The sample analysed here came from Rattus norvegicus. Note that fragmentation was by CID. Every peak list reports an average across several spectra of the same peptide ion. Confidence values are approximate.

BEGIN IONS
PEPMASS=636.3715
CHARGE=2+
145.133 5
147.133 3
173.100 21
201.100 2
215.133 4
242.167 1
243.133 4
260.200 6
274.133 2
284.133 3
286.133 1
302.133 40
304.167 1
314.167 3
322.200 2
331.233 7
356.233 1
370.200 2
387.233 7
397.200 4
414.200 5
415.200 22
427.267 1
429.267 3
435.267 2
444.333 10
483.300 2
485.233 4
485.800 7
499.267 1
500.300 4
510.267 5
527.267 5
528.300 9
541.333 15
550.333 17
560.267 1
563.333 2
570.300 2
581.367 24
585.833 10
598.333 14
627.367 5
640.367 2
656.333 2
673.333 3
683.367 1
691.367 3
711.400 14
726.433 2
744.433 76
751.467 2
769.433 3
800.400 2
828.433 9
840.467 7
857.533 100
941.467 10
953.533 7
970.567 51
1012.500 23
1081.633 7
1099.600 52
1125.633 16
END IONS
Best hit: TAEILYHLALK - 99%
PTMs: none
Chemical formula: C60H98N14O16
Theoretical neutral mass: 1270.7285 Da
Explained intensity: 58%
Fragment matches: {"260.20": "y2", "331.23": "y3", "444.33": "y4", "581.37": "y5", "744.43": "y6", "857.53": "y7", "429.27": "y7++", "485.80": "y8++", "550.33": "y9++", "585.83": "y10++", "302.13": "b3", "528.30": "b5", "691.37": "b6", "828.43": "b7", "1125.63": "b10", "563.33": "b10++", "840.47": "y7-NH3", "1081.63": "y9-H2O", "541.33": "y9-H2O++", "284.13": "b3-H2O", "397.20": "b4-H2O", "673.33": "b6-H2O", "274.13": "a3", "627.37": "parent-H2O++", "243.13": "int. EI", "314.17": "int. AEI", "435.27": "int. HLAL"}